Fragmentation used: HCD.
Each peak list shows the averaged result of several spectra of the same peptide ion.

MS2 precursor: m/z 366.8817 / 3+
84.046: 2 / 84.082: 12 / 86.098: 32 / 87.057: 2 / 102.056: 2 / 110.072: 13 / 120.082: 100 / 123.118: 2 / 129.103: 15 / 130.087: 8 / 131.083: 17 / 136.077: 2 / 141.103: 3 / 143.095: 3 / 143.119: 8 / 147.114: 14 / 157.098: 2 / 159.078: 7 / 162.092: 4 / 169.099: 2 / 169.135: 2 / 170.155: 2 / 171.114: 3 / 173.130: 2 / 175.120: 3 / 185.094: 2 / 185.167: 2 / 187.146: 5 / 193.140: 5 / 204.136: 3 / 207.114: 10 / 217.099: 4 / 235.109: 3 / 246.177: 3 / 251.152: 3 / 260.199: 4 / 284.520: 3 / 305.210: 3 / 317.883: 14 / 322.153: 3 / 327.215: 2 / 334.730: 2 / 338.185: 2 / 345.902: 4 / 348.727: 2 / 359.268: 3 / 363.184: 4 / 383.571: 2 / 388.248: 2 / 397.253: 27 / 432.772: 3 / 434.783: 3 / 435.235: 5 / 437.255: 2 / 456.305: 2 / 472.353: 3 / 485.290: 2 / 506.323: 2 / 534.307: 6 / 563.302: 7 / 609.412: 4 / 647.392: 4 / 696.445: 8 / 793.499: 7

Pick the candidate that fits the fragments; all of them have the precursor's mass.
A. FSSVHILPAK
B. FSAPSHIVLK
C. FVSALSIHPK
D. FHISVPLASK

Option B. Count the b and y ions that match: 3 for A, 12 for B, 1 for C and 1 for D.

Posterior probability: 99%
Ions assigned: 120.082 = Imm-F | 86.098 = Imm-L/I | 397.253 = y7++ | 131.083 = internal SA-CO | 129.103 = y1-H2O | 147.114 = y1 | 110.072 = Imm-H | 84.082 = Imm-K-NH3 | 207.114 = a2 | 130.087 = y1-NH3 | 696.445 = y6 | 793.499 = y7 | 159.078 = internal SA | 534.307 = internal PSHIV | 435.235 = internal PSHI | 260.199 = y2 | 217.099 = b2-H2O | 609.412 = y5 | 647.392 = internal PSHIVL | 322.153 = internal PSH | 432.772 = y8++ | 305.210 = y5++ | 235.109 = b2 | 359.268 = y3 | 141.103 = internal AP-CO | 472.353 = y4 | 251.152 = internal HI | 185.094 = internal PS | 348.727 = y6++ | 157.098 = internal PS-CO | 338.185 = internal SHI | 437.255 = internal SHIV | 388.248 = y7-H2O++ | 169.099 = internal AP